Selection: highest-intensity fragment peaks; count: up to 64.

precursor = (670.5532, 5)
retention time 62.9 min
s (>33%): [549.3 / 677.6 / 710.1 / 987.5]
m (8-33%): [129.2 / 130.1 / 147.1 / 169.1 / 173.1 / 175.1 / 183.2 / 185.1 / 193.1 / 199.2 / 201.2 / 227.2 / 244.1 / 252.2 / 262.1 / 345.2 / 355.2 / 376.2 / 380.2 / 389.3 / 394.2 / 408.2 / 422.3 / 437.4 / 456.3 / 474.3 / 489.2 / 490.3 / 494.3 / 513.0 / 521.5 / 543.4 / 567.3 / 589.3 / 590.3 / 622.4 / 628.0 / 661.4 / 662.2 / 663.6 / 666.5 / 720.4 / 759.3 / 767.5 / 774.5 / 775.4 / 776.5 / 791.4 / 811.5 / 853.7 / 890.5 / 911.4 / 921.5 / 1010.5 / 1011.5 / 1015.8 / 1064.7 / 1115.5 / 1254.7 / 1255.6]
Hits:
* KQGPGVVTAGDIVPPAGVTVHNPDMHIATLNDK (prob. 99%)
Chemical formula: C146H238N42O46S
Calculated monoisotopic mass: 3347.7296 Da
Precursor mass error: +0.0 ppm
Intensity explained: 41%
Bonds covered: 15 of 32
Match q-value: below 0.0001
Order not shown by the fragments: K1-V6, A9-D11, I12-V13, P15-N22, P23-M25
Peak identities: 710.1 (y20^3), 677.6 (y19^3), 549.3 (b6-H2O), 661.4 (y6), 1010.5 (b11), 567.3 (b6), 129.2 (y1-H2O or b2^2), 666.5 (b7), 1015.8 (y19^2), 628.0 (y11^2), 662.2 (y6 13C), 774.5 (y7), 590.3 (y5), 147.1 (y1), 394.2 (b4-NH3), 1254.7 (y11), 376.2 (y3), 244.1 (y2-H2O), 767.5 (b8), 775.4 (y7 13C), 489.2 (y4), 911.4 (y8), 262.1 (y2), 456.3 (y8^2)

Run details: organism=Mycolicibacterium smegmatis. Conditions of this sample: material: whole cells; medium: Middlebrook 7H9; time: mid-exponential phase (OD600 0.8); genotype: wild type. Peptides were generated by digestion with trypsin. Instrument: Orbitrap Fusion. MS2 resolution: low (0.5 m/z tolerance).